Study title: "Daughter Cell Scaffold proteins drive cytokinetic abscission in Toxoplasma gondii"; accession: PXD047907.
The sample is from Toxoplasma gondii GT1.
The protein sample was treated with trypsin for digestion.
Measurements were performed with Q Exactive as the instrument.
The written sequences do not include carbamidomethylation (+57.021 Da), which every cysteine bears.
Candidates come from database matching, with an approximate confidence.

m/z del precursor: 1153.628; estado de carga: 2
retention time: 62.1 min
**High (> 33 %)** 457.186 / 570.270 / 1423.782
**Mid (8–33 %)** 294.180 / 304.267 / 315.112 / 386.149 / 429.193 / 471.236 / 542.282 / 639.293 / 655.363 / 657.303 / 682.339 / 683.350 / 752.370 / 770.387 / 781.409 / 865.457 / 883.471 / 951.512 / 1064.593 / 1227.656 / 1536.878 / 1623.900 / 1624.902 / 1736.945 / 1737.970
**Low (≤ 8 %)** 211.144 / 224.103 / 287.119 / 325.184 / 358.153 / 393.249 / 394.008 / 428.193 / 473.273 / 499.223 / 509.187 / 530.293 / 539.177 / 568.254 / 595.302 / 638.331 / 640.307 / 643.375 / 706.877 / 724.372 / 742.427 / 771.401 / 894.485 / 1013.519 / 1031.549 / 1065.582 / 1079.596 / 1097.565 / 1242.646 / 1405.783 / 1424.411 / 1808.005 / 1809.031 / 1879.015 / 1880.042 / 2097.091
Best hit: IPGCAALSLPVYIGLVSSDVFK (prob. 98%)
Calculated mass: 2305.2392 Da | Matched intensity: 71% | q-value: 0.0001 | Source protein: Rhoptry protein ROP13 (TGGT1_312270, A0A125YQ57) | Position in protein: 225-246 | Precursor neutral mass: 2305.241 Da | Residues the ladder does not order: I1-P2, G3-C4, P10-V11, S18-D19, F21-K22
Annotation:
mz,ion
294.180,y2
393.249,y3
595.302,y5
682.339,y6
781.409,y7
894.485,y8
951.512,y9
1064.593,y10
1227.656,y11
1423.782,y13
1536.878,y14
1623.900,y15
1808.005,y17
211.144,b2
428.193,b4
570.270,b6
683.350,b7
770.387,b8
883.471,b9
1079.596,b11
1242.646,b12
1624.902,b16
655.363,y12-NH3 2+
1405.783,y13-H2O
752.370,b8-H2O
865.457,b9-H2O
315.112,int PGC
386.149,int PGCA
457.186,int PGCAA
473.273,int LPVY
530.293,int PVYIG
643.375,int PVYIGL